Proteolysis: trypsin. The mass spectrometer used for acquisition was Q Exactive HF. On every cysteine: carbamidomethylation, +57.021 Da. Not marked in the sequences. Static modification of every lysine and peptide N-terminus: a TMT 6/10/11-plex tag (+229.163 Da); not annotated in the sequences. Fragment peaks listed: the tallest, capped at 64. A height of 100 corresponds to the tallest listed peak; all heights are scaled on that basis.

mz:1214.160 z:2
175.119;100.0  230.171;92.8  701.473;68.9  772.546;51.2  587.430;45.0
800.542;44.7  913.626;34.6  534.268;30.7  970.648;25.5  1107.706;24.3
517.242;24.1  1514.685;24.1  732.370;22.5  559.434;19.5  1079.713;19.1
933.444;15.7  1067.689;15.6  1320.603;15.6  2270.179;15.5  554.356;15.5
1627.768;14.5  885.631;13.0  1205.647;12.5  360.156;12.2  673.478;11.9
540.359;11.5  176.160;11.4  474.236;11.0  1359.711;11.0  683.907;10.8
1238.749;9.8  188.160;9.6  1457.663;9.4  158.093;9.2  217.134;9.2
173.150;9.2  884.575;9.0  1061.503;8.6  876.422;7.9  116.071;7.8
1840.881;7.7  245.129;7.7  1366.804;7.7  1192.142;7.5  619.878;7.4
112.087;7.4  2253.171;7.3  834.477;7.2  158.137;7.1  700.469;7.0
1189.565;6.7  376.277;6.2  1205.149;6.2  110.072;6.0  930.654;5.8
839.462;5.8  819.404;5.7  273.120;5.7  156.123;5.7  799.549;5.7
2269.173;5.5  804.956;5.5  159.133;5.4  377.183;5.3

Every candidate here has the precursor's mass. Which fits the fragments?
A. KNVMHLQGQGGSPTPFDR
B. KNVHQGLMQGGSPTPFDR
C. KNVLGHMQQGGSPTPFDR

C (KNVLGHMQQGGSPTPFDR).

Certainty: confident
Marked peaks: 175.119 y1, 534.268 y4, 732.370 y6, 819.404 y7, 876.422 y8, 933.444 y9, 1061.503 y10, 1189.565 y11, 1320.603 y12, 1457.663 y13, 1514.685 y14, 1627.768 y15, 1840.881 y17, 587.430 b1, 701.473 b2, 800.542 b3, 913.626 b4, 970.648 b5, 1107.706 b6, 1238.749 b7, 1366.804 b8, 804.956 b11 2+, 2253.171 b17, 158.093 y1-NH3, 273.120 y2-NH3, 517.242 y4-NH3, 839.462 b12-H2O 2+, 559.434 a1, 673.478 a2, 772.546 a3, 885.631 a4, 1079.713 a6, 1205.149 p-H2O 2+, 1205.647 p-NH3 2+, 217.134 internal-PF-CO, 245.129 internal-PF, 360.156 internal-PFD, 110.072 imm. H, 112.087 imm. R-NH3, 230.171 whole tag